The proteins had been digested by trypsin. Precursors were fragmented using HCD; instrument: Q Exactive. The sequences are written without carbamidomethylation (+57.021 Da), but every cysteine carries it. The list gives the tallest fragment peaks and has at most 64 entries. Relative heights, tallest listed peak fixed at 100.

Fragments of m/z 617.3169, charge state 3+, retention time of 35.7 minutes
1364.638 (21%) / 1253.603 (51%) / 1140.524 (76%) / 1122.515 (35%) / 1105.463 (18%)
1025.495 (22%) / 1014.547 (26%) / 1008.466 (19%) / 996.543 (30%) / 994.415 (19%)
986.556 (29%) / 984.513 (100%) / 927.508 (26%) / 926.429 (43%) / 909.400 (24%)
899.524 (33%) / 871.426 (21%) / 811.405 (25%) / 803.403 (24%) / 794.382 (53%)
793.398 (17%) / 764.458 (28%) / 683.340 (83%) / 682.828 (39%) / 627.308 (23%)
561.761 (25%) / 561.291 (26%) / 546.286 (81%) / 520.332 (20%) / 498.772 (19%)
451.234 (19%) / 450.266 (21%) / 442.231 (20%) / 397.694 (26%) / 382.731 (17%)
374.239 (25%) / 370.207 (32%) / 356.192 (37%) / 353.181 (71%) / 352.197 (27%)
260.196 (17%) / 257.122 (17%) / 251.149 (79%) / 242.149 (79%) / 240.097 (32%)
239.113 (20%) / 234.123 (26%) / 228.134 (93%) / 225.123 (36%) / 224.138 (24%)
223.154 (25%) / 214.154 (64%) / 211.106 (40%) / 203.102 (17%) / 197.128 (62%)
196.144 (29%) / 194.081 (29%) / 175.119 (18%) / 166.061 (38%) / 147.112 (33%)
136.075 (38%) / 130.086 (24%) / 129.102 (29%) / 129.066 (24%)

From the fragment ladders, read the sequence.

Taking the precursor at m/z 617.3169 with its charge of 3+, we get a neutral mass of 1848.929 Da.

Here is the y series, read from the C-terminus and starting from water plus a proton (19.018):
y1 147.112: +128.094 = K
y2 260.196: +113.084 = L/I
y3 374.239: +114.043 = N
y5 546.286: +172.047 = a gap consistent with D + G
y6 683.340: +137.054 = H
y7 811.405: +128.065 = Q
y8 926.429: +115.024 = D
y9 1025.495: +99.066 = V
y10 1140.524: +115.029 = a mass that would fit D
y11 1253.603: +113.079 = L/I
Subtracting the last y ion from MH+: 596.33 = a gap that this step does not resolve

b ions: N-terminus first, starting mass one proton (1.007):
b2 228.134: +227.127 = a gap consistent with A + R, or L/I + N, or Q + V
b3 356.192: +128.058 = Q

The complement of y 1253.603 lies 241.15 from b 356.192: a gap consistent with L/I + Q

These steps get as far as <gap 227.127>Q<gap 241.15>L<gap 115.029>VDQH<gap 172.047>NLK, leaving the gaps open. Leu and Ile weigh the same, so both are written L.

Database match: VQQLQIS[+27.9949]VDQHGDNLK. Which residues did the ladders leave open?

227.127: VQ, 227.127 by calculation
241.15: LQ, 241.143 by calculation
115.029: S[+27.9949], 115.027 by calculation
172.047: GD, 172.048 by calculation
Its calculated mass is 1848.933 Da, and the precursor gives 1848.929.

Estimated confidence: fairly confident
Peaks accounted for: 129.102 = y1-H2O, 130.086 = y1-NH3, 147.112 = y1, 211.106 = b2-NH3, 214.154 = QL-CO internal, 228.134 = b2, 242.149 = QL internal, 257.122 = QQ internal, 260.196 = y2, 356.192 = b3, 370.207 = QQL internal, 374.239 = y3, 397.694 = y7-NH3^2, 546.286 = y5, 561.761 = y10-H2O^2, 627.308 = y11^2, 682.828 = y12-NH3^2, 683.340 = y6, 793.398 = y7-H2O, 794.382 = y7-NH3, 811.405 = y7, 909.400 = y8-NH3, 926.429 = y8, 1008.466 = y9-NH3, 1025.495 = y9, 1122.515 = y10-H2O, 1140.524 = y10, 1253.603 = y11, 1364.638 = y12-NH3